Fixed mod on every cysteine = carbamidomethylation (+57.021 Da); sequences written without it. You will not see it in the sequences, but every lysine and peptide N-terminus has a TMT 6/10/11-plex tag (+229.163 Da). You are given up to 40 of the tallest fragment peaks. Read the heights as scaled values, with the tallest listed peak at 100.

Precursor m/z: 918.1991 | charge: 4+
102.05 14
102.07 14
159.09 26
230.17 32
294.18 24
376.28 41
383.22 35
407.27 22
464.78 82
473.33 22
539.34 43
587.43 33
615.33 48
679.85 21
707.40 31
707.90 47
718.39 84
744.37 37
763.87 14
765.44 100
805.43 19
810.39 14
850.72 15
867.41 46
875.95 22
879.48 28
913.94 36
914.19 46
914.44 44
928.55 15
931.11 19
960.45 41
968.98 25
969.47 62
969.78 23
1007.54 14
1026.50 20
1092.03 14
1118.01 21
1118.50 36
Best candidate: KPEDWDEEMDGEWEPPVIQNPEYK and a sodium ion in place of a proton (+21.982 Da), position not fixed by the fragments
Assignment confidence: good, 90%
From protein: Calreticulin (Calr, P18418)
Species: Rattus norvegicus
Observed mass: 3668.767 Da
Annotated peaks:
102.05 14 ?
102.07 14 ?
159.09 26 imm(W)
230.17 32 whole tag
294.18 24 internal-PPV
376.28 41 y(1)
383.22 35 y(4)^2+
407.27 22 b(3)^2+
464.78 82 b(4)^2+
473.33 22 ?
539.34 43 y(2)
587.43 33 b(1)
615.33 48 b(6)^2+
679.85 21 b(7)^2+
707.40 31 y(10)^2+
707.90 47 y(10)^2+ isotope
718.39 84 ?
744.37 37 b(8)^2+
763.87 14 ?
765.44 100 y(4)
805.43 19 ?
810.39 14 ?
850.72 15 ?
867.41 46 b(10)^2+
875.95 22 y(12)^2+
879.48 28 y(5)
913.94 36 p-17^4+
914.19 46 p-17^4+ isotope
914.44 44 p-17^4+ 2nd isotope
928.55 15 b(4)
931.11 19 ?
960.45 41 b(12)^2+
968.98 25 y(14)^2+
969.47 62 ?
969.78 23 ?
1007.54 14 y(6)
1026.50 20 y(15)^2+
1092.03 14 y(16)^2+
1118.01 21 ?
1118.50 36 ?

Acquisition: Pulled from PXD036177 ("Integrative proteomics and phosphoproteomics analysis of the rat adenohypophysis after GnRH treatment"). This sample is of Rattus norvegicus origin. Sample details: material: adenohypophysis; multiplexed conditions: negative control and GnRH (gonadorelin) treated. Proteins were digested with trypsin. Measured on Q Exactive HF (HCD).